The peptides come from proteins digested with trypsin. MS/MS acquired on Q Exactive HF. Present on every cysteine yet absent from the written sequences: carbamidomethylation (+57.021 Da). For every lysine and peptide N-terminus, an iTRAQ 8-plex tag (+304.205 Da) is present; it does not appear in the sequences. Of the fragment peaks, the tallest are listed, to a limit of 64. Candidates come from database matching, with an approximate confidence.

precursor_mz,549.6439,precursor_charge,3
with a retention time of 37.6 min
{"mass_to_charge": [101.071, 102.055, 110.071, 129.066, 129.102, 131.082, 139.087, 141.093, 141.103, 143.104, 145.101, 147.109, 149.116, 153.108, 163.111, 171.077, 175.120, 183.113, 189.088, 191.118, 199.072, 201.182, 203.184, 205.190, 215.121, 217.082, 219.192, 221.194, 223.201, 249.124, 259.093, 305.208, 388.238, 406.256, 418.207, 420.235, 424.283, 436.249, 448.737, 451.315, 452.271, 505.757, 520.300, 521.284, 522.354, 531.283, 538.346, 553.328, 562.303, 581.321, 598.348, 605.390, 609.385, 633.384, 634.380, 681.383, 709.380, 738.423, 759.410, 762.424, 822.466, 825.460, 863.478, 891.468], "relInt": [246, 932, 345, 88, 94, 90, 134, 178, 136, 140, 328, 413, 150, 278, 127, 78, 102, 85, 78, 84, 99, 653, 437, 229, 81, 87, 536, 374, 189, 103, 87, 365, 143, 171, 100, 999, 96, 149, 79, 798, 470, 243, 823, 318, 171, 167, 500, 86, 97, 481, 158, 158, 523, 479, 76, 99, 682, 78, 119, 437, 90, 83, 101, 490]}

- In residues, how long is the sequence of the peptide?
  It has 9 residues.

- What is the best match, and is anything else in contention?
  TNLEEFASK
Confidence: very high

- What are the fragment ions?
  y1 451.315, y2 538.346, y3 609.385, b1 406.256, b2 520.300, b3 633.384, b4 762.424, b5 891.468, a3 605.390, a5 863.478, immonium E 102.055, tag ion 305.208

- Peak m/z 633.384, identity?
  m/z 633.384 corresponds to b3, i.e. the first 3 residues (TNL), charge 1+.

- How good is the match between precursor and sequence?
  Error -2.3 ppm vs. calculated m/z 549.6452.

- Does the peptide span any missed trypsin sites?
  It has none.

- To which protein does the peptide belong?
  Vacuolar-sorting protein SNF8 (A0A8C2SI39), residues 113 to 121 (shared; other genes: 3).